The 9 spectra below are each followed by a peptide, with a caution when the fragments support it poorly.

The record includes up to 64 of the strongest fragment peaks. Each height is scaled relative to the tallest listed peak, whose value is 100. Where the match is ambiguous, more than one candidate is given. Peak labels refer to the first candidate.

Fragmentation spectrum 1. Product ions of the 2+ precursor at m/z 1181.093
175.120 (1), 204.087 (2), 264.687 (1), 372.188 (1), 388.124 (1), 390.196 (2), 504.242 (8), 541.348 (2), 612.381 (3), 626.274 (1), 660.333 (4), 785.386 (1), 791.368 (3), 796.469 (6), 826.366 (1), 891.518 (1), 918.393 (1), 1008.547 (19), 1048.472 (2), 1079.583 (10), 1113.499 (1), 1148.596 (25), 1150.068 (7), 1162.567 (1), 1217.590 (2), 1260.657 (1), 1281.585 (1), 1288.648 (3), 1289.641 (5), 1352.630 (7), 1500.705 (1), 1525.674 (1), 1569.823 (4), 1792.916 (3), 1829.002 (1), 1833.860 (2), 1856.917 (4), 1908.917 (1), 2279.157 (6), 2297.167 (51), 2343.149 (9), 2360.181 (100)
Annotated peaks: y3 390.196 | y4 504.242 | y6 660.333 | y7 791.368 | y11 1281.585 | y12 1352.630 | y15^2 826.366 | b5 541.348 | b6 612.381 | b8 796.469 | b10 1008.547 | b11 1079.583 | b15 1569.823 | b18 1856.917 | y3-H2O 372.188 | y11-CH4SO 1217.590 | y14-CH4SO 1500.705 | precursor-CH4SO^2 1148.596 | precursor 2360.181
Candidates:
1. RVVVSAPSPDAPM[Oxidation]FVMGVNQDK at M+1 [85%]
2. RVVVSAPSPDAP[Oxidation]MFVMGVNQDK at M+1 [5%]

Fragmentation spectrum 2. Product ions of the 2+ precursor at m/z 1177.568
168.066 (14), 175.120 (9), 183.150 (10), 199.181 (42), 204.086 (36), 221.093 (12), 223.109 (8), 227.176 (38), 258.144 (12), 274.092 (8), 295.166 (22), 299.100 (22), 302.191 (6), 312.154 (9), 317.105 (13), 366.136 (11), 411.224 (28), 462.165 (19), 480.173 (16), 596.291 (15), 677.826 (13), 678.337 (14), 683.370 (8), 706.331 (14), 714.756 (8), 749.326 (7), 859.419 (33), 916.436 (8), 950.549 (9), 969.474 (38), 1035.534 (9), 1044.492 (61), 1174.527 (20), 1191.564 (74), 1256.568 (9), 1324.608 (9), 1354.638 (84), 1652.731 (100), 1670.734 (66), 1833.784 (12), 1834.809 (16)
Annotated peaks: y2 295.166 | b4 411.224 | b8 859.419 | b9 916.436 | b10 1044.492 | b11 1191.564 | b12 1354.638 | b16 1670.734 | b17 1833.784 | b7-H2O 678.337 | b11-NH3 1174.527 | b16-H2O 1652.731 | int(II-CO) 199.181 | int(YG) 221.093 | int(II) 227.176 | int(PVD) 312.154
Candidates:
1. VPVDPSTYGQFYGGDSYIILY [90%]

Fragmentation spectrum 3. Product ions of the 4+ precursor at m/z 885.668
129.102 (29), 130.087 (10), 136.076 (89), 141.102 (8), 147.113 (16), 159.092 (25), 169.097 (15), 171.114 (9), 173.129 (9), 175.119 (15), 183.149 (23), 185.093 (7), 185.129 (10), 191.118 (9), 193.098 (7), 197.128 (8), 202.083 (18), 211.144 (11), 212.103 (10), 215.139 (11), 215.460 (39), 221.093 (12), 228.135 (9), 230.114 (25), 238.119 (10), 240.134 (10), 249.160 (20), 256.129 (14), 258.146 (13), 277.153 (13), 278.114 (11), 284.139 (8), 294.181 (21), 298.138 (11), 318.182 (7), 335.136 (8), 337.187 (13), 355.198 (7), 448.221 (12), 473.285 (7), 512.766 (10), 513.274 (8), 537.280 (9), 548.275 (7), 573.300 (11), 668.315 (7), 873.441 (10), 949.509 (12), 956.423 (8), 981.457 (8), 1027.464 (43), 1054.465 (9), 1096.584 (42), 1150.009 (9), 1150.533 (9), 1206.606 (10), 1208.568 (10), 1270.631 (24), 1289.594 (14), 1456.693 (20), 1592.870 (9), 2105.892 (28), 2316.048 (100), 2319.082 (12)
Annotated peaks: y1 147.113 | y2 294.181 | y4 537.280 | y5 668.315 | y8 956.423 | y9 1027.464 | b2 171.114 | b4 448.221 | b9 873.441 | y1-H2O 129.102 | y1-NH3 130.087 | y2-NH3 277.153 | y18-H2O 2105.892 | int(PAS-H2O) 238.119 | int(ASV-H2O) 240.134 | int(PAS) 256.129 | int(ASV) 258.146 | int(VAF) 318.182 | int(GYN) 335.136 | int(PASV) 355.198 | int(PASVAF) 573.300 | imm Y 136.076 | imm W 159.092
Candidates:
1. IGYNPASVAFVPISGWHGDNM[Carbamidomethyl]LEASSNMGWFK [15%]
2. IGYNPASVAFVPISGWH[Carbamidomethyl]GDNMLEASSNMGWFK [5%]
3. IGYNPASVAFVPISGWHGD[Carbamidomethyl]NMLEASSNMGWFK [5%]
4. IGYNPASVAFVPISGWHGDNMLE[Carbamidomethyl]ASSNMGWFK [5%]

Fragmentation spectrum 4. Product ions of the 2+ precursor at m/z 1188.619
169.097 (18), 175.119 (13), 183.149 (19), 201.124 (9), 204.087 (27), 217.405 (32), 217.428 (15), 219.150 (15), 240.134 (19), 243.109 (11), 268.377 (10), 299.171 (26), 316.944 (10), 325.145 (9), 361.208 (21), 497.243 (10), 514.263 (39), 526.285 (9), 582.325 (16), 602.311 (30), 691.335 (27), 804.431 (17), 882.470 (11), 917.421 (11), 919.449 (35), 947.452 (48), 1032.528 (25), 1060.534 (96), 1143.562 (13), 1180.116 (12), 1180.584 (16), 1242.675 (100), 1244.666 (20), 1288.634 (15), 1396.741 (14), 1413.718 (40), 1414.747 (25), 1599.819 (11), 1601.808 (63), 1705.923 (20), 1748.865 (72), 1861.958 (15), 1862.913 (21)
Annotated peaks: y3 361.208 | y6 691.335 | y7 804.431 | y8 919.449 | y9 1032.528 | y11 1242.675 | y13 1413.718 | y15 1601.808 | y16 1748.865 | y17 1861.958 | b2 201.124 | b5 514.263 | y13-NH3 1396.741 | b5-NH3 497.243 | int(QN) 243.109 | int(NAL) 299.171
Candidates:
1. LSQNALFGMGNPLLDIC[Carbamidomethyl]AVVDK at M+1 [90%]

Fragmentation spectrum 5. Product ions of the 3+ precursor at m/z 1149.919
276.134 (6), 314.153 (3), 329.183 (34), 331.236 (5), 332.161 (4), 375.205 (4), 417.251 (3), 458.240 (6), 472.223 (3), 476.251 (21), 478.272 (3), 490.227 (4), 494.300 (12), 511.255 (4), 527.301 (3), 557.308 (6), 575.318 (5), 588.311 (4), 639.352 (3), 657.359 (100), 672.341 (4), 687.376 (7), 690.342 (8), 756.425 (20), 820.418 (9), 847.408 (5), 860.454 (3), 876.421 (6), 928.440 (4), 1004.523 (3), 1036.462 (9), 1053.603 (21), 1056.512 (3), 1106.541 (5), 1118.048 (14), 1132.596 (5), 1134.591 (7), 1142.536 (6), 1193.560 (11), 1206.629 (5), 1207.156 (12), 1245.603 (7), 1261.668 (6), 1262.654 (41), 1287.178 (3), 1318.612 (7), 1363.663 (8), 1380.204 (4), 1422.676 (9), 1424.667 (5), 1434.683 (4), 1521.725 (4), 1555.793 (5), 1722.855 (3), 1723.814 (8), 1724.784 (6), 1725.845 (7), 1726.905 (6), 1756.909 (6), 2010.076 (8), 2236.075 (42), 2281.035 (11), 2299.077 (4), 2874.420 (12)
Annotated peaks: y3 331.236 | y7 657.359 | y8 756.425 | y11 1053.603 | y11^2 527.301 | y15 1555.793 | y19 2010.076 | y23^2 1206.629 | b3 329.183 | b4 476.251 | b5 575.318 | b6 690.342 | b7 876.421 | b8 1036.462 | b14 1722.855 | y7-H2O 639.352 | y13-NH3 1261.668 | b4-H2O 458.240 | b5-H2O 557.308 | b6-H2O 672.341 | b19-NH3 2281.035 | int(QF) 276.134 | int(QFV) 375.205 | int(QFVD) 490.227 | int(PPTVV) 494.300 | int(PGGDLA) 511.255 | int(PTGFK[Carbamidomethyl]) 588.311
Candidates:
1. SIQFVDWC[Carbamidomethyl]PTGFK[Carbamidomethyl]VGINYQPPTVVPGGDLAK [35%]

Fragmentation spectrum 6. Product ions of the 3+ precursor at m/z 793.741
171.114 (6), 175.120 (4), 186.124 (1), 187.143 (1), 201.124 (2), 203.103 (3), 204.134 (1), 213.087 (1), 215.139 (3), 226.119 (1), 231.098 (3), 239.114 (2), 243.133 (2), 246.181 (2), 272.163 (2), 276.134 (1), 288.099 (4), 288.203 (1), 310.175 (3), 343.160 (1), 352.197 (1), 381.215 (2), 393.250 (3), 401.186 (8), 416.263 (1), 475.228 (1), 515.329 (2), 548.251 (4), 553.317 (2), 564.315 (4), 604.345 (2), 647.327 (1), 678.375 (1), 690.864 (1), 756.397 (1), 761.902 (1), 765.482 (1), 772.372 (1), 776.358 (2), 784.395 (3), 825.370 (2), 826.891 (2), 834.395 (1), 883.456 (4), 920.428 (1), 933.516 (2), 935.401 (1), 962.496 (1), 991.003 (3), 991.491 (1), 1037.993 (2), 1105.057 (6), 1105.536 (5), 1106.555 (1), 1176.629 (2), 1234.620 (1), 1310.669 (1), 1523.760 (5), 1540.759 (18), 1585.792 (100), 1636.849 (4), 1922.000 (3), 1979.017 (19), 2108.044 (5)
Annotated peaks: y2 310.175 | y3 381.215 | y13 1523.760 | y14 1636.849 | y15^2 883.456 | y17 1922.000 | y18 1979.017 | y19 2108.044 | y20^2 1105.057 | b2 171.114 | b3 272.163 | y10-NH3 1176.629 | b19-H2O^2 991.003 | b19-NH3^2 991.491 | int(EGGV) 343.160
Candidates:
1. AVTEGGVELSNEERN[Deamidated]LLSVAYK [60%]
2. AVTEGGVELSN[Deamidated]EERNLLSVAYK [20%]

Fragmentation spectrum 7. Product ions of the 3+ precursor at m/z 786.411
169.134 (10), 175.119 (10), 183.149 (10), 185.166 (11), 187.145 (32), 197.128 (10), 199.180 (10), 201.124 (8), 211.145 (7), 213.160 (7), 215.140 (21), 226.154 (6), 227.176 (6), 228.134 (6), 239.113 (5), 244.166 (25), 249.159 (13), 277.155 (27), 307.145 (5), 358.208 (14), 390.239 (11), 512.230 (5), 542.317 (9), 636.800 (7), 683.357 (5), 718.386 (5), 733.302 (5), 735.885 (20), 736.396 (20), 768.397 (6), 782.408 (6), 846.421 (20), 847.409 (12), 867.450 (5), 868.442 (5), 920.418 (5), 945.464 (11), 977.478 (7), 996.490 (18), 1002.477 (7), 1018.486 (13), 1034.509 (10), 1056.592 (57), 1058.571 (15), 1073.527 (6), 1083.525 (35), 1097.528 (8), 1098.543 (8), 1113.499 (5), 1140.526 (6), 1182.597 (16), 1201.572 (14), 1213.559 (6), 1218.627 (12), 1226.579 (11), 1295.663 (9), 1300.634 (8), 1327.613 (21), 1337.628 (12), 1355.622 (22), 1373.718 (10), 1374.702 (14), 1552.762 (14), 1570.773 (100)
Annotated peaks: y2 307.145 | y7 718.386 | y11 1056.592 | b7 733.302 | b9 945.464 | b10 1002.477 | b11 1073.527 | b12 1201.572 | b13 1300.634
Candidates:
1. HFYGGNGIVGAQVPLGAGVALAC[Carbamidomethyl]K at M+1 [85%]

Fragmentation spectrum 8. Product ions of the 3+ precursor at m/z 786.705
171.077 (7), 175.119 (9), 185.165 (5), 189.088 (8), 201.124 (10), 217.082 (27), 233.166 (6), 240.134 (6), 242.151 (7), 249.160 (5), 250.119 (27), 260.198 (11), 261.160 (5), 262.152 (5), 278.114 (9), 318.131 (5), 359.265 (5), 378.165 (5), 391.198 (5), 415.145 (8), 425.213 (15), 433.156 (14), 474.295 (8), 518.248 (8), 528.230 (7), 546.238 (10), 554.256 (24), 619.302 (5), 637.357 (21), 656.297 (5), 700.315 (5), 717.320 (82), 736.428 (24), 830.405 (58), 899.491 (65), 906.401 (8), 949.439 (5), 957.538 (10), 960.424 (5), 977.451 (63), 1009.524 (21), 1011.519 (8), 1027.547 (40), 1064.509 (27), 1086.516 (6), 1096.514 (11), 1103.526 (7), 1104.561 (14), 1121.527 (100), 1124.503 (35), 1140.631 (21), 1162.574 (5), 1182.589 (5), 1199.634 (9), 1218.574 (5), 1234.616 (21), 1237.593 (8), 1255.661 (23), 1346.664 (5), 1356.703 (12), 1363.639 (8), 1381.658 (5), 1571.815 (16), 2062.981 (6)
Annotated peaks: y1 175.119 | y2 262.152 | y3 425.213 | y4 554.256 | y5 717.320 | y6 830.405 | y8 1064.509 | y9 1121.527 | y10 1234.616 | b2 278.114 | b7 906.401 | b9 1124.503 | b10 1237.593 | b10^2 619.302 | b12 1381.658 | y9-H2O 1103.526 | y17-H2O 2062.981 | b8-NH3 960.424 | b12-H2O 1363.639 | a2 250.119 | a9 1096.514 | int(FL-CO) 233.166 | int(FL) 261.160
Candidates:
1. NYQEAK[Carbamidomethyl]DAFLGSFLYEYSR [55%]
2. NYQEAKD[Carbamidomethyl]AFLGSFLYEYSR [10%]
3. NYQE[Carbamidomethyl]AKDAFLGSFLYEYSR [10%]

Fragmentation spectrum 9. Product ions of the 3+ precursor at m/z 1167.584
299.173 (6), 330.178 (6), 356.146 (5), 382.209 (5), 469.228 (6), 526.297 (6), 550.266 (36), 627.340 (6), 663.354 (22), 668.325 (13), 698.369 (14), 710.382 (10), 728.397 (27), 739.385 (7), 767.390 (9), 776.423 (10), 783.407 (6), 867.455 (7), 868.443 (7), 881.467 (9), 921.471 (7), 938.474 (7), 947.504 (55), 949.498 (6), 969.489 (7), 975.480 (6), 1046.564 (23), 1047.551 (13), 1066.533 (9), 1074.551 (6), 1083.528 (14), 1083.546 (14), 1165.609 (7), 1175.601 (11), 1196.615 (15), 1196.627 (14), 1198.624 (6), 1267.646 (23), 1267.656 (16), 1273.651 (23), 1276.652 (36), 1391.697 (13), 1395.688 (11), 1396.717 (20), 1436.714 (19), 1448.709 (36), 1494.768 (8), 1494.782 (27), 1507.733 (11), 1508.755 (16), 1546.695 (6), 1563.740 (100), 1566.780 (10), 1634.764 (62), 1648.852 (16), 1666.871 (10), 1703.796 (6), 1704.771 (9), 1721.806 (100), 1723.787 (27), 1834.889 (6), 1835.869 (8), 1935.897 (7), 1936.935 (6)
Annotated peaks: y5 550.266 | y6 663.354 | y7 776.423 | y9 947.504 | y10 1046.564 | y11 1175.601 | y12 1276.652 | y13 1391.697 | y14 1448.709 | y15 1563.740 | y16 1634.764 | y17 1721.806 | y18 1834.889 | y19 1935.897 | b3 330.178 | b5 526.297 | b6 627.340 | b7 728.397 | b10 1083.528 | b11 1196.615 | b12 1267.656 | b13 1395.688 | b13^2 698.369 | b14 1494.782 | b15^2 783.407 | b16 1666.871 | y15-NH3 1546.695 | y17-H2O 1703.796 | y17-NH3 1704.771 | b7-H2O 710.382 | b9-NH3^2 469.228 | b14-NH3^2 739.385 | b16-H2O 1648.852 | b17-H2O^2 881.467 | int(AQV) 299.173 | int(PEE) 356.146 | int(PEEIAQ) 668.325
Candidates:
1. NSKPVTTPEEIAQVATISAN[Deamidated]GDTEVGNIISNAMK [98%]

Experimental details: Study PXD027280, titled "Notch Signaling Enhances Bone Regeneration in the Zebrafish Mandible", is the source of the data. The sample was sourced from Danio rerio. The proteins were cleaved with trypsin. Spectrometer: Q Exactive HF. These are deconvoluted peaks, so an ion of higher charge, the precursor included, can appear at its 1+ m/z.